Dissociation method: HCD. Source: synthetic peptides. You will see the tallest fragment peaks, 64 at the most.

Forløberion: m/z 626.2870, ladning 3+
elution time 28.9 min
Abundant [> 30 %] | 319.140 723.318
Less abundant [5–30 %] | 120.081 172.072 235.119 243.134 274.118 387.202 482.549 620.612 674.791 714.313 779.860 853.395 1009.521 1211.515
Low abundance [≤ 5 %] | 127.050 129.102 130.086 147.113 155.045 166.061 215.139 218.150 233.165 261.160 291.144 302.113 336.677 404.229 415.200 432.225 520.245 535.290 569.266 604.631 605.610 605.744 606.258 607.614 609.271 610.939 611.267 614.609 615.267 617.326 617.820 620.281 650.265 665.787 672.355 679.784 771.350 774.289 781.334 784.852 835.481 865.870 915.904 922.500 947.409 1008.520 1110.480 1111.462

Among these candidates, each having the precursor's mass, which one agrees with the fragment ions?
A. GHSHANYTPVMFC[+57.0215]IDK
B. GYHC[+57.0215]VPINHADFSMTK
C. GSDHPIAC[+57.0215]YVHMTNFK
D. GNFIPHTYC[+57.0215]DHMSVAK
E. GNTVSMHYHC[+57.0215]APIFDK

Selected: D, GNFIPHTYC[+57.0215]DHMSVAK.

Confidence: 99%
Assignments: 723.318 (y12 2+) | 319.140 (b3) | 714.313 (y12-H2O 2+) | 172.072 (b2) | 779.860 (y13 2+) | 674.791 (y11 2+) | 620.612 (precursor-NH3 3+) | 235.119 (internal PH) | 853.395 (y14 2+) | 120.081 (immonium F) | 1211.515 (y10) | 432.225 (b4) | 404.229 (a4) | 147.113 (y1) | 291.144 (a3) | 606.258 (y10 2+) | 665.787 (y11-H2O 2+) | 672.355 (y6) | 233.165 (internal FI-CO) | 569.266 (y14 3+) | 155.045 (b2-NH3) | 129.102 (y1-H2O) | 865.870 (b15 2+) | 620.281 (precursor-H2O 3+) | 218.150 (y2) | 1110.480 (y9) | 535.290 (y5) | 520.245 (y13 3+) | 302.113 (b3-NH3) | 947.409 (y8) | 774.289 (internal PHTYC[+57.0215]D) | 336.677 (y6 2+) | 130.086 (y1-NH3) | 415.200 (b4-NH3) | 261.160 (internal FI) | 771.350 (y13-NH3 2+)